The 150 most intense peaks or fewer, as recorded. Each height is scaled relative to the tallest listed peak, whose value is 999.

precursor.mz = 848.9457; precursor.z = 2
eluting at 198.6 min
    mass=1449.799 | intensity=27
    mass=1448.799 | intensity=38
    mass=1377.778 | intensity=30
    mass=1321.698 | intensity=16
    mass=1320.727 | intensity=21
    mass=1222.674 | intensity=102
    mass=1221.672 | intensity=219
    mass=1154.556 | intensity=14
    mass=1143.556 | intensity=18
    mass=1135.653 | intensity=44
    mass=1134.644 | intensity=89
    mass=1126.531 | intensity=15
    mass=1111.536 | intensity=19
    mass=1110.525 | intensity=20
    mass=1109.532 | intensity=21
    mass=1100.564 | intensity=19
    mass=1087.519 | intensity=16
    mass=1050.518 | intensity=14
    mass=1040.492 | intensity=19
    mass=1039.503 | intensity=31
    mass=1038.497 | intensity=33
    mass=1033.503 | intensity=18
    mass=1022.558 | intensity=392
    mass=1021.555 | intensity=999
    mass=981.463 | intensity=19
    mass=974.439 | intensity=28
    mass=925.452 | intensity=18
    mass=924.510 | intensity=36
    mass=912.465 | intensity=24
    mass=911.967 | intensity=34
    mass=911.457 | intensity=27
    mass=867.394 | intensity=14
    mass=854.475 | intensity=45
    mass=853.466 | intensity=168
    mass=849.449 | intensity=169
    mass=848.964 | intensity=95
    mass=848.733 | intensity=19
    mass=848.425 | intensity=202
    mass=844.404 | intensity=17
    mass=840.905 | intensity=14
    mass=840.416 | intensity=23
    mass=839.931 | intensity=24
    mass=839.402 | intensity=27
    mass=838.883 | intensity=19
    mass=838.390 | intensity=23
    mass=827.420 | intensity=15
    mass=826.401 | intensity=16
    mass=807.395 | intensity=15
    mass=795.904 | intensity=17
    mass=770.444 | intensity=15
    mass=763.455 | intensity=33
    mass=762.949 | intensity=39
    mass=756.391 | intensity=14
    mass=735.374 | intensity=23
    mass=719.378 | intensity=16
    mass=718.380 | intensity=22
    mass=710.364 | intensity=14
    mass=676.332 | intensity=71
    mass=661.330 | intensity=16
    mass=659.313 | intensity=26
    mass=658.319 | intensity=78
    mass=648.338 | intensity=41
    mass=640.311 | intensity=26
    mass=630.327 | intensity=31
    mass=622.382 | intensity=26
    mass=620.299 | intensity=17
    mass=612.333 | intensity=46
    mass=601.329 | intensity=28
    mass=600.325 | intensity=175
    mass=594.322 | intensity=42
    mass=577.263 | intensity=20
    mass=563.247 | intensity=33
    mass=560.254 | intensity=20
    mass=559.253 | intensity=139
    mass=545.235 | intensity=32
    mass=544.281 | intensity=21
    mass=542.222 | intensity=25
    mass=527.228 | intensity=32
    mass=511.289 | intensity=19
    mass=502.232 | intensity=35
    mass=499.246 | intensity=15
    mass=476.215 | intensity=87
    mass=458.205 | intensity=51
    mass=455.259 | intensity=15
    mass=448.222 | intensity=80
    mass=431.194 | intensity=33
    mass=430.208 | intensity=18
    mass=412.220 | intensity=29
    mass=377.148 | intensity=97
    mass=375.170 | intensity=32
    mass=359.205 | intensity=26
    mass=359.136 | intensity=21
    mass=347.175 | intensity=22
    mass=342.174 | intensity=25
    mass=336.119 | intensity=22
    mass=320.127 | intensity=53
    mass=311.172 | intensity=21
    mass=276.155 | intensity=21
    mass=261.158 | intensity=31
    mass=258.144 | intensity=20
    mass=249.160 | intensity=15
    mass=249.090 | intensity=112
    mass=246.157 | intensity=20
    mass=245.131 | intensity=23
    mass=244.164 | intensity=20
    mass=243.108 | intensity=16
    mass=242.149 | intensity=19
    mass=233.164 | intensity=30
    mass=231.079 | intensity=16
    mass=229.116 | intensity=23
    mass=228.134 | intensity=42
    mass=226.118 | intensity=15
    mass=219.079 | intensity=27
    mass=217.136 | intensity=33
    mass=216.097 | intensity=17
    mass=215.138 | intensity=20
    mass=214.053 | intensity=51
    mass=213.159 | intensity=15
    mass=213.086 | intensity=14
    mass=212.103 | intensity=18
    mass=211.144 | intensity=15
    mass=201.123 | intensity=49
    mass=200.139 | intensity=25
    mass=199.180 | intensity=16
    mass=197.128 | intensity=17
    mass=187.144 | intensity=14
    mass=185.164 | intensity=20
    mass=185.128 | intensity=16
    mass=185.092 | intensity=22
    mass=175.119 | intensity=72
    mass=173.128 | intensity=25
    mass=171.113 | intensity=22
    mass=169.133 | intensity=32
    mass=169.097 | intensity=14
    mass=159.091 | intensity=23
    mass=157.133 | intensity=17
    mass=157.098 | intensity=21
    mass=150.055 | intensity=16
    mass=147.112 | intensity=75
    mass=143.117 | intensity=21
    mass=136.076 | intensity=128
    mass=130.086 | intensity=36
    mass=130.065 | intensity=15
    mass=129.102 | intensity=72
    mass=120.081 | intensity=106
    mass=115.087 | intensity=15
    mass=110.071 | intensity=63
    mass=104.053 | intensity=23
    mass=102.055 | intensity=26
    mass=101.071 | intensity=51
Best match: TM[Oxidation]AGVSLPAPGVPAWAR (near certain, 99%)
Mods: oxidation on M2
Formula: C76H121N21O21S
Cleavages seen: 11 of 16
Species: Homo sapiens
Peak identities: 1021.555 [y10], 1022.558 [y10 iso1], 1221.672 [y12], 600.325 [y5], 853.466 [y8], 249.090 [b2], 1222.674 [y12 iso1], 377.148 [b4], 1134.644 [y11], 476.215 [b5], 448.222 [a5], 658.319 [b7-H2O], 175.119 [y1], 129.102 [internal GV-CO], 676.332 [b7], 320.127 [b3], 458.205 [b5-H2O], 201.123 [internal SL], 612.333 [b7-CH4SO], 854.475 [y8 iso1], 1135.653 [y11 iso1], 228.134 [internal AGV], 648.338 [a7], 1448.799 [y15], 924.510 [y9], 563.247 [b6], 375.170 [internal M[Oxidation]AGV], 545.235 [b6-H2O], 169.133 [internal VP-CO], 1377.778 [y14], 412.220 [b5-CH4SO], 601.329 [y5 iso1], 219.079 [internal M[Oxidation]A], 1449.799 [y15 iso1], 173.128 [internal SL-CO], 839.931 [p-H2O²⁺], 104.053 [imm(M)], 159.091 [imm(W)], 185.092 [b2-CH4SO], 359.136 [b4-H2O], 1320.727 [y13], 157.098 [internal GV], 246.157 [y2], 511.289 [y10²⁺], 197.128 [internal VP], 826.401 [b9-H2O], 231.079 [b2-H2O], 226.118 [internal APG], 211.144 [internal LP], 499.246 [b6-CH4SO], 169.097 [internal PA]

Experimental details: The sample was obtained from Homo sapiens. Sample details: material: cell line; strain: 59M. Protein cleavage by trypsin. Precursor fragmentation: HCD.